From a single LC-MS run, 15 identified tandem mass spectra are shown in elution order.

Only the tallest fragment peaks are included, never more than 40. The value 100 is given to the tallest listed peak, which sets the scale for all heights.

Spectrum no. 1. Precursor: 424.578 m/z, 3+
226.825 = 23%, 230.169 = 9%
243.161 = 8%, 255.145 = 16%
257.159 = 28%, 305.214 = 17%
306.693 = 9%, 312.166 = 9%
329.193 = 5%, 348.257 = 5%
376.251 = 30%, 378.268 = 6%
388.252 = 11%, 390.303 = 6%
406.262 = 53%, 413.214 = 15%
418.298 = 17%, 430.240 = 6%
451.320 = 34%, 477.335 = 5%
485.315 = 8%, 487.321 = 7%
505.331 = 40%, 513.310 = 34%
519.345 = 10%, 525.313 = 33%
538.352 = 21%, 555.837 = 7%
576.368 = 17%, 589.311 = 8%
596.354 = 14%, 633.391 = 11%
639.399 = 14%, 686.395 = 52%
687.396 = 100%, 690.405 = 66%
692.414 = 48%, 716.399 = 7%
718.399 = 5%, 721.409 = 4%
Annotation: 257.159 = b2++; 305.214 = tag ion; 306.693 = b3++; 348.257 = a1; 376.251 = b1; 485.315 = a2; 513.310 = b2; 525.313 = y5-CH4SO; 589.311 = y5; 596.354 = y6-CH4SO
Best match: (tmtpro)-AHVAPLGM(ox)R [90%]
Mods: a TMTpro tag on the N-terminus and oxidation on M8
Cleavages seen: 4 of 8
Observed mass: 1270.712 Da
Residues whose order the peaks leave open: P5-R9

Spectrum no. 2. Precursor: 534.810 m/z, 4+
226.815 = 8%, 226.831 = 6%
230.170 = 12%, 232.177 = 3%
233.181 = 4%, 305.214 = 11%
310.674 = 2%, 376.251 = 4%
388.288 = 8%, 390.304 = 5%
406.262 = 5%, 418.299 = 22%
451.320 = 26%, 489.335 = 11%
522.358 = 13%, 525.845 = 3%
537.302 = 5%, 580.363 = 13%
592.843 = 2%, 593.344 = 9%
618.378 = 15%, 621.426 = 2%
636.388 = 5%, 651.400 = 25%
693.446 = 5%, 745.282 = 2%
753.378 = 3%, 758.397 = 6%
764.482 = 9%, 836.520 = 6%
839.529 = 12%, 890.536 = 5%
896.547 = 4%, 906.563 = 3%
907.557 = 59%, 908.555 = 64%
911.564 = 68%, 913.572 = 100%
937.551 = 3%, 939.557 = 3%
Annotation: 305.214 = tag ion; 406.262 = b1; 451.320 = y1; 522.358 = y2; 537.302 = b2; 593.344 = b5++; 621.426 = y3; 753.378 = b4; 758.397 = b8++
Best match: (tmtpro)-TMTDK(tmtpro)QSDVAK(tmtpro) [90%]
Mods: a TMTpro tag on the N-terminus, a TMTpro tag on K5 and a TMTpro tag on K11
Cleavages seen: 7 of 10
Observed mass: 2135.211 Da
Residues whose order the peaks leave open: T3-D4, Q6-D8

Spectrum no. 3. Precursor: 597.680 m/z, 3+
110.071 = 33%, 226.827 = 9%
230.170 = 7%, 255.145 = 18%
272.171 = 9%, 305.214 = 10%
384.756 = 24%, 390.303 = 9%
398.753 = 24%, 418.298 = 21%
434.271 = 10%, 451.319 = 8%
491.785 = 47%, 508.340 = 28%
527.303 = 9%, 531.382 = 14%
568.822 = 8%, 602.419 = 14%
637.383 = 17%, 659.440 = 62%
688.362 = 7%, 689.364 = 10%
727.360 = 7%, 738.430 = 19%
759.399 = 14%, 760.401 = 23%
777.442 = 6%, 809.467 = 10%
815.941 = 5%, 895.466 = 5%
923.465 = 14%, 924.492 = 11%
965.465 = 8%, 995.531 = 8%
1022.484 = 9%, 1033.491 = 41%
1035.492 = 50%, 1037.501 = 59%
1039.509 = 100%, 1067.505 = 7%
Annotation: 110.071 = immonium H; 305.214 = tag ion; 390.303 = a1; 398.753 = b5++; 418.298 = b1; 434.271 = b6++; 451.319 = y1; 491.785 = b7++; 508.340 = y2; 527.303 = b8++; 531.382 = b2; 568.822 = b9-H2O++; 602.419 = b3; 637.383 = y3; 659.440 = b4; 738.430 = y4; 809.467 = y5; 924.492 = y6; 995.531 = y7
Best match: (tmtpro)-IIAGHADATEGK(tmtpro) [99%]
Mods: a TMTpro tag on the N-terminus and a TMTpro tag on K12
Cleavages seen: 11 of 11
Observed mass: 1790.018 Da
Residues whose order the peaks leave open: none

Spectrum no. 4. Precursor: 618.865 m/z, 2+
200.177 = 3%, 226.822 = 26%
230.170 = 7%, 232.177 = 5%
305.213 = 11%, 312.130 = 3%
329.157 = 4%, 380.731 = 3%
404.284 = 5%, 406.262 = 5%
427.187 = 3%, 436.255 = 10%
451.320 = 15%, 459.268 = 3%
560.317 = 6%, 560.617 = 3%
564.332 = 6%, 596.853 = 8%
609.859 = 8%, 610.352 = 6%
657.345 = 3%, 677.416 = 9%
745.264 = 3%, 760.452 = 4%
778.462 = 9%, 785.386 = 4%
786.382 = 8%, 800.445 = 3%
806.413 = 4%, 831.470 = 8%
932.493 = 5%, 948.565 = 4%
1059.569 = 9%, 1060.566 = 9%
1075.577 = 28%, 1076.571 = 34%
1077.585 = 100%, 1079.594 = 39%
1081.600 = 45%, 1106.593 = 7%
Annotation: 305.213 = tag ion; 329.157 = y3-NH3; 406.262 = b1; 459.268 = y4; 560.317 = y5; 564.332 = b3; 609.859 = parent-H2O++; 610.352 = parent-NH3++; 677.416 = b4; 760.452 = b5-H2O; 778.462 = b5; 831.470 = y8; 948.565 = b7
Best match: (tmtpro)-TGTITLGNR [99%]
Mods: a TMTpro tag on the N-terminus
Cleavages seen: 5 of 8
Observed mass: 1235.715 Da
Residues whose order the peaks leave open: G2-T3, L6-G7, N8-R9

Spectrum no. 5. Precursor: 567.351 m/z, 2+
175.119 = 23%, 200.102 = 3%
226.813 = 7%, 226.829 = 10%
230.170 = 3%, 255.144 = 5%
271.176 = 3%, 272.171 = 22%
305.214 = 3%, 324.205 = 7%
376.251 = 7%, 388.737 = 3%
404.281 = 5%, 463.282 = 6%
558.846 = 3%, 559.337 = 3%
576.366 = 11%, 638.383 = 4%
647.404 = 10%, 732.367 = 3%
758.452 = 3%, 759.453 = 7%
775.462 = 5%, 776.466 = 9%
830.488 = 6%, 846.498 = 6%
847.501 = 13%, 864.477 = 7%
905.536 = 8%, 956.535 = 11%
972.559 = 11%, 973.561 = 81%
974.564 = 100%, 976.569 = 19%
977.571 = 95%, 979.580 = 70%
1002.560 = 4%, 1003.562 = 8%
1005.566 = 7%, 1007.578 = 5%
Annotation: 175.119 = y1; 271.176 = y2-NH3; 305.214 = tag ion; 376.251 = b1; 463.282 = b2; 576.366 = b3; 647.404 = b4; 758.452 = y7; 775.462 = b5; 846.498 = b6
Best match: (tmtpro)-ASIAQAIR [90%]
Mods: a TMTpro tag on the N-terminus
Cleavages seen: 7 of 7
Observed mass: 1132.687 Da
Residues whose order the peaks leave open: none

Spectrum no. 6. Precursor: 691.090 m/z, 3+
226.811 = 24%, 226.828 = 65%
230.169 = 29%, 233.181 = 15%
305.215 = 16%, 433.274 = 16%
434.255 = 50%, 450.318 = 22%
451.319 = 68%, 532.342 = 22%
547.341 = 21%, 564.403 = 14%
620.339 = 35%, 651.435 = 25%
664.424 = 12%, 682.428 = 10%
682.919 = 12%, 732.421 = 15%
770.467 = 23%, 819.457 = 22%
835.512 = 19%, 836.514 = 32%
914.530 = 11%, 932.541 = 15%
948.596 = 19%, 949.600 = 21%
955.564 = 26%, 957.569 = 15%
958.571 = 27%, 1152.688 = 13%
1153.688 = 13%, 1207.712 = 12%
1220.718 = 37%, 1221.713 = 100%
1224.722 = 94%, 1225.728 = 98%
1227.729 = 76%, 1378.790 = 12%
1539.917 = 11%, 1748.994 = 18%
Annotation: 305.215 = tag ion; 433.274 = b1; 451.319 = y1; 532.342 = b2; 564.403 = y2; 664.424 = y6++; 770.467 = y8++; 1539.917 = y8
Best match: (tmtpro)-QVPDTETK(tmtpro)IK(tmtpro) [90%]
Mods: a TMTpro tag on the N-terminus, a TMTpro tag on K8 and a TMTpro tag on K10
Cleavages seen: 5 of 9
Observed mass: 2070.248 Da
Residues whose order the peaks leave open: P3-D4, T5-K8
Probable second peptide in the scan: (tmtpro)-EIGQSIK(tmtpro), charge 2, m/z 691.93; its peaks: 547.341 = b2; 651.435 = y3; 732.421 = b4; 819.457 = b5; 836.514 = y5; 932.541 = b6; 949.600 = y6

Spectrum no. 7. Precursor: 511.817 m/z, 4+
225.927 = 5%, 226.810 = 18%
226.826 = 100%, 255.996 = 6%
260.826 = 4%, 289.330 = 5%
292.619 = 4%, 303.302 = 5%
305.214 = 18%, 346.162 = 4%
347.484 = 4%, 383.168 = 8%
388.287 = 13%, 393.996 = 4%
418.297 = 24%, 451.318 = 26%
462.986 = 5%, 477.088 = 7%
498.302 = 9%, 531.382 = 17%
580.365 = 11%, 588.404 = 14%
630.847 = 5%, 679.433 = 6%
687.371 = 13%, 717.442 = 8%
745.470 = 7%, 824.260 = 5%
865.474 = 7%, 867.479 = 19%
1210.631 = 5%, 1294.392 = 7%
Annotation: 305.214 = tag ion; 418.297 = b1; 451.318 = y1; 531.382 = b2; 580.365 = y2; 588.404 = b3; 679.433 = y3; 717.442 = b4
Best match: (tmtpro)-IIGEESK(tmtpro)VEK(tmtpro) [99%]
Mods: a TMTpro tag on the N-terminus, a TMTpro tag on K7 and a TMTpro tag on K10
Cleavages seen: 7 of 9
Observed mass: 2043.239 Da
Residues whose order the peaks leave open: E5-K7

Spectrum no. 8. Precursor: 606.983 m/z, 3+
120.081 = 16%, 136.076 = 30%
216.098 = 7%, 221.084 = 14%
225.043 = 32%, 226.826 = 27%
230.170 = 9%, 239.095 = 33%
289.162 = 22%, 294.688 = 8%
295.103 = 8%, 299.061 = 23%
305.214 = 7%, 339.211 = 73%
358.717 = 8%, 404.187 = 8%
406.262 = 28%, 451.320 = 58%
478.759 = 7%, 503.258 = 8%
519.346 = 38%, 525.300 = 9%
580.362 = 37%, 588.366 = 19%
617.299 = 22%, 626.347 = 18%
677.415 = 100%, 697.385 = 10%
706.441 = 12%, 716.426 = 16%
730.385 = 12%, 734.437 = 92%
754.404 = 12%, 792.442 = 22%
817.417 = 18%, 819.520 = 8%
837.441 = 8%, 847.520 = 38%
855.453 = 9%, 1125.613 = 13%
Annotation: 120.081 = immonium F; 136.076 = immonium Y; 289.162 = y3; 305.214 = tag ion; 404.187 = y4; 503.258 = y5; 525.300 = b2; 617.299 = y6; 626.347 = b3; 697.385 = b4; 730.385 = y7; 754.404 = b5; 817.417 = y8; 837.441 = b6-H2O; 855.453 = b6
Best match: (tmtpro)-GYTAGTFSLNVDGGR [99%]
Mods: a TMTpro tag on the N-terminus
Cleavages seen: 11 of 14
Observed mass: 1817.927 Da
Residues whose order the peaks leave open: G1-Y2, G13-R15

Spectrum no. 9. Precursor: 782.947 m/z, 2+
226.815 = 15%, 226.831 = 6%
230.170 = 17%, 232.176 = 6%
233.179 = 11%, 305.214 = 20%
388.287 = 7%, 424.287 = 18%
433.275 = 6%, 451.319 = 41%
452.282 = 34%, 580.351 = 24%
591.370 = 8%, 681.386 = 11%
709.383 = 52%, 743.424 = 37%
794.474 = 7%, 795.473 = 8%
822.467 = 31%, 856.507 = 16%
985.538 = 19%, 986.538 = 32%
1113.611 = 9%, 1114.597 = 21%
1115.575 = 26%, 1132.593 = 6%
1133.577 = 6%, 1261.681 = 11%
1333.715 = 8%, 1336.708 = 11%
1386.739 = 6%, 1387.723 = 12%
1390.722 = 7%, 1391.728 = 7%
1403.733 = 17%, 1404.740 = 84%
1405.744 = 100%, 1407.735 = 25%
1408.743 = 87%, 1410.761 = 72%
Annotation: 305.214 = tag ion; 424.287 = a1; 451.319 = y1; 452.282 = b1; 681.386 = a3; 709.383 = b3; 743.424 = y3; 794.474 = a4; 822.467 = b4; 856.507 = y4; 985.538 = b5; 1113.611 = y6
Best match: (tmtpro)-FQEIYEK(tmtpro) [99%]
Mods: a TMTpro tag on the N-terminus and a TMTpro tag on K7
Cleavages seen: 5 of 6
Observed mass: 1563.879 Da
Residues whose order the peaks leave open: Q2-E3

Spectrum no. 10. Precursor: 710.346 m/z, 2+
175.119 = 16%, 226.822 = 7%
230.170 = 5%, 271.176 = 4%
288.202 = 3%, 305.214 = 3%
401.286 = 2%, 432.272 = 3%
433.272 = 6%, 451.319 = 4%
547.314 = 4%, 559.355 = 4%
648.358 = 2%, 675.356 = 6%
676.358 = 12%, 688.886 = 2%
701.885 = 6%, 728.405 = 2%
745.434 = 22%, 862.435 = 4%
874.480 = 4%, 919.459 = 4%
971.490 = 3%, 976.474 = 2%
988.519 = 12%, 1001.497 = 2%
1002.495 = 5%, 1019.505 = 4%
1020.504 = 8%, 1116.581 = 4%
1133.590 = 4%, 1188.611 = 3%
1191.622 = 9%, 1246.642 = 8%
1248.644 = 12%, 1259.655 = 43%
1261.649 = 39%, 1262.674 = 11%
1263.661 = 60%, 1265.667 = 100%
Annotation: 175.119 = y1; 305.214 = tag ion; 1001.497 = b5
Best match: (tmtpro)-WYFAEEDR [90%]
Mods: a TMTpro tag on the N-terminus
Cleavages seen: 2 of 7
Observed mass: 1418.677 Da
Residues whose order the peaks leave open: W1-E5, E6-D7
Probable second peptide in the scan: (tmtpro)-QNEWGTLLR, charge 2, m/z 710.90; its peaks: 288.202 = y2; 401.286 = y3; 547.314 = b2; 559.355 = y5; 676.358 = b3; 745.434 = y6; 862.435 = b4; 874.480 = y7; 919.459 = b5; 988.519 = y8; 1020.504 = b6; 1133.590 = b7

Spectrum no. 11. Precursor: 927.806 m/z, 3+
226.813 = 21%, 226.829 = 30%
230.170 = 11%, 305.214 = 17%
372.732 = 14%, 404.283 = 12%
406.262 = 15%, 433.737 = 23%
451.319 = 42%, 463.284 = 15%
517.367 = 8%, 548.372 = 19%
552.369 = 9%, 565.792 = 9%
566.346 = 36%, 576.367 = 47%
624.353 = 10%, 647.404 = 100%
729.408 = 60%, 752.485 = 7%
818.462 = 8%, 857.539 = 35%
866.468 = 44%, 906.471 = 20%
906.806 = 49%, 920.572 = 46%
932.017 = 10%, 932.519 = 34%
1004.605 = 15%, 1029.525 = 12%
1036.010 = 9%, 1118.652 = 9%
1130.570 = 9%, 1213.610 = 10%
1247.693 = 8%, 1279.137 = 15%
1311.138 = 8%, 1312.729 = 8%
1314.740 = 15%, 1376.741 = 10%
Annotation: 305.214 = tag ion; 406.262 = b1; 433.737 = y4++; 451.319 = y1; 463.284 = b2; 548.372 = a3; 565.792 = y6++; 566.346 = y2; 576.367 = b3; 647.404 = b4; 729.408 = y3; 857.539 = b6; 866.468 = y4; 906.471 = parent-CH4SO+++; 906.806 = parent-CH4SO+++ isotope; 1004.605 = b7; 1029.525 = y5; 1118.652 = b8; 1130.570 = y6; 1213.610 = y7-CH4SO; 1247.693 = b9; 1376.741 = b10
Best match: (tmtpro)-TGIAPLFNEEQM(ox)TYHYDK(tmtpro) [99%]
Mods: a TMTpro tag on the N-terminus, oxidation on M12 and a TMTpro tag on K18
Cleavages seen: 15 of 17
Observed mass: 2780.396 Da
Residues whose order the peaks leave open: P5-L6, Q11-M12

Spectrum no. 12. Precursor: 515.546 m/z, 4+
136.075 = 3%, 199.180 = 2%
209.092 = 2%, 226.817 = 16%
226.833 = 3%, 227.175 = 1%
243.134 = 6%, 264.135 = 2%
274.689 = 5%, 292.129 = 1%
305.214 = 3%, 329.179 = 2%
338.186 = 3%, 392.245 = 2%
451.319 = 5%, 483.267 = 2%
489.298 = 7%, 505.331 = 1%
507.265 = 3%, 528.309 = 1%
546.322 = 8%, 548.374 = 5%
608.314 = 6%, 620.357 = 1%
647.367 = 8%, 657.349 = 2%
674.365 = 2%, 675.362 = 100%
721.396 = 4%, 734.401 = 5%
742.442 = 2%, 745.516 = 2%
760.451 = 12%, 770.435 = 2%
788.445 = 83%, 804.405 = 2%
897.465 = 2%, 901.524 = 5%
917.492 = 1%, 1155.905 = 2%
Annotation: 136.075 = immonium Y; 274.689 = y2++; 305.214 = tag ion; 392.245 = b1; 451.319 = y1; 505.331 = b2; 548.374 = y2; 620.357 = b3; 734.401 = b4; 897.465 = b5
Best match: (tmtpro)-SLDNYISVVDTPK(tmtpro) [90%]
Mods: a TMTpro tag on the N-terminus and a TMTpro tag on K13
Cleavages seen: 7 of 12
Observed mass: 2058.155 Da
Residues whose order the peaks leave open: I6-T11

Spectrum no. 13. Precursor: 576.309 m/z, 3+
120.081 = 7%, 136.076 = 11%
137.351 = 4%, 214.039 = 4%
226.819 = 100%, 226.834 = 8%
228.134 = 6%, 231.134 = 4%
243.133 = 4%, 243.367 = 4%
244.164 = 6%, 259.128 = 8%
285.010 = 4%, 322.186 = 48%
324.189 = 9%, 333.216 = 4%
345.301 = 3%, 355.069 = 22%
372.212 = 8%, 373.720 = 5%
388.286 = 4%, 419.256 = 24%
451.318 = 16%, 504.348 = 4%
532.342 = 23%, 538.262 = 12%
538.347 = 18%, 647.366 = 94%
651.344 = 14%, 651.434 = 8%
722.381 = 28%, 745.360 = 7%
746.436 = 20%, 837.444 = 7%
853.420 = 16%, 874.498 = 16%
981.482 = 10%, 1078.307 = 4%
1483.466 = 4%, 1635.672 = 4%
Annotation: 120.081 = immonium F; 228.134 = internal-VQ; 322.186 = y2; 419.256 = b1; 504.348 = a2; 532.342 = b2; 538.262 = y4; 647.366 = b3; 651.344 = y5; 722.381 = y6; 746.436 = b4; 853.420 = y7; 874.498 = b5; 981.482 = y8
Best match: (tmtpro)-NIDVQMALTDFR [99%]
Mods: a TMTpro tag on the N-terminus
Cleavages seen: 9 of 11
Observed mass: 1725.905 Da
Residues whose order the peaks leave open: T9-D10, F11-R12

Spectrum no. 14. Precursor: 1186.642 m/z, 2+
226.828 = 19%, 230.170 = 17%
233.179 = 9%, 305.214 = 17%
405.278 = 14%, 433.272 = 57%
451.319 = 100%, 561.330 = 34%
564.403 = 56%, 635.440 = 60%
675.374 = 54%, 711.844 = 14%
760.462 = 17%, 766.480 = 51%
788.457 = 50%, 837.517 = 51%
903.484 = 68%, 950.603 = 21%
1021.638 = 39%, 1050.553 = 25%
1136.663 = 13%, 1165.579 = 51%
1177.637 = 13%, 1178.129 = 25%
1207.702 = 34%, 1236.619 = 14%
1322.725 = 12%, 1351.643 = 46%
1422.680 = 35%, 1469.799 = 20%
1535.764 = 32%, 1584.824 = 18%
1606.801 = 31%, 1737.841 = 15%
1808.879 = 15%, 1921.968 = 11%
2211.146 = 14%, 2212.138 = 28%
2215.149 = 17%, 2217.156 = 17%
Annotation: 305.214 = tag ion; 405.278 = a1; 433.272 = b1; 451.319 = y1; 561.330 = b2; 564.403 = y2; 635.440 = y3; 675.374 = b3; 760.462 = a4; 766.480 = y4; 788.457 = b4; 837.517 = y5; 903.484 = b5; 950.603 = y6; 1021.638 = y7; 1050.553 = b6; 1136.663 = y8; 1165.579 = b7; 1177.637 = parent-H2O++; 1178.129 = parent-NH3++; 1207.702 = y9; 1236.619 = b8; 1322.725 = y10; 1351.643 = b9; 1422.680 = b10; 1469.799 = y11; 1535.764 = b11; 1584.824 = y12; 1606.801 = b12; 1737.841 = b13; 1808.879 = b14; 1921.968 = b15
Best match: (tmtpro)-QQNIDFDADALAMALK(tmtpro) [99%]
Mods: a TMTpro tag on the N-terminus and a TMTpro tag on K16
Cleavages seen: 15 of 15
Observed mass: 2371.269 Da
Residues whose order the peaks leave open: none

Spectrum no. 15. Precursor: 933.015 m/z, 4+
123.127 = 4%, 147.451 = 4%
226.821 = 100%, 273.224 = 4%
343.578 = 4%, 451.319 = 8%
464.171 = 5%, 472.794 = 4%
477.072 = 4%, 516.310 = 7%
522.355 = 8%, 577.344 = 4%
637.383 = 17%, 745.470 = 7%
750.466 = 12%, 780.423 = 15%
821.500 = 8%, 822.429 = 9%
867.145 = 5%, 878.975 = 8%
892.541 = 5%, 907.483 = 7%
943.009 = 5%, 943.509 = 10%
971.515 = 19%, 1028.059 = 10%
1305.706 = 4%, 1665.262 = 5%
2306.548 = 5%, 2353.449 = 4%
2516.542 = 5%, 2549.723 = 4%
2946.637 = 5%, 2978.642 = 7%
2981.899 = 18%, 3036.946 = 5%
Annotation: 451.319 = y1; 472.794 = b6++; 516.310 = b7++; 522.355 = y2; 637.383 = y3; 750.466 = y4; 821.500 = y5; 822.429 = b13++; 878.975 = b14++; 892.541 = y6; 907.483 = b15++; 943.009 = b16++; 943.509 = b16++ isotope; 971.515 = b17++; 1028.059 = b18++; 1305.706 = b24++
Best match: (tmtpro)-RTATPLSPNSANELGAGIVNAEAAVQAAIDAK(tmtpro) [90%]
Mods: a TMTpro tag on the N-terminus and a TMTpro tag on K32
Cleavages seen: 15 of 31
Observed mass: 3728.031 Da
Residues whose order the peaks leave open: R1-L6, P8-E13, V19-A24, V25-Q26

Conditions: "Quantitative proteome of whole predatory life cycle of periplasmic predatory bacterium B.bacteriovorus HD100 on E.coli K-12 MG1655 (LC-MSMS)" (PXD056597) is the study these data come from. Origin (species): Bdellovibrio bacteriovorus HD100. Experimental condition: strain: HD100 and K-12 MG1655; material: cell pellet; genotype: wild type; medium: Ca/HEPES buffer. Proteins were digested with trypsin. Run on Orbitrap Fusion Lumos.